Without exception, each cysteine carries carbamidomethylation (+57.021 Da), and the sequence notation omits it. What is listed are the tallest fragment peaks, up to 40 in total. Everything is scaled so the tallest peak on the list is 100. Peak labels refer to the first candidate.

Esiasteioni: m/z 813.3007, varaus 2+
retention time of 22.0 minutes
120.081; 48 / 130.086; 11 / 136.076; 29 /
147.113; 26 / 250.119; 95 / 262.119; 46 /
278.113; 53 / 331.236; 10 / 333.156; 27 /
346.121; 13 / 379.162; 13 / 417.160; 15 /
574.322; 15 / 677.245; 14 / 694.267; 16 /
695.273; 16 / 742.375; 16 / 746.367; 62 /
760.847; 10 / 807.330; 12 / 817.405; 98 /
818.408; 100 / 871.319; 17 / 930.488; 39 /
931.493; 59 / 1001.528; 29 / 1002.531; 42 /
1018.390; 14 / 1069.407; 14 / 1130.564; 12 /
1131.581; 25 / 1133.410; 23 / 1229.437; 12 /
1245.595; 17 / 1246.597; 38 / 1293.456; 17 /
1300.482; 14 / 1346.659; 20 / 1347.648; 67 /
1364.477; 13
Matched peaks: 147.113 (y1+); 871.319 (y7+); 1018.390 (y8+); 1133.410 (y9+); 1293.456 (y10+); 1364.477 (y11+); 262.119 (b2+); 333.156 (b3+); 130.086 (y1-NH3+); 1300.482 (y11-CH4SO+); 120.081 (imm(F))
Assignment: FNACDFDDM(ox)M(ox)AEK (99%)
Modified residues: oxidation on M9 and oxidation on M10
Precursor error: +1.5 ppm
Backbone bonds with an ion: 6 of 12
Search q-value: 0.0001

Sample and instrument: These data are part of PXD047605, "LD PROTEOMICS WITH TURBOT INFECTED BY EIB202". Taxon: Scophthalmus maximus. Sample conditions: material: liver lipid droplets; time: 48 hours post-injection; treatment: PBS injection (control). Digested with trypsin. Mass spectrometer Q Exactive HF, fragmentation HCD.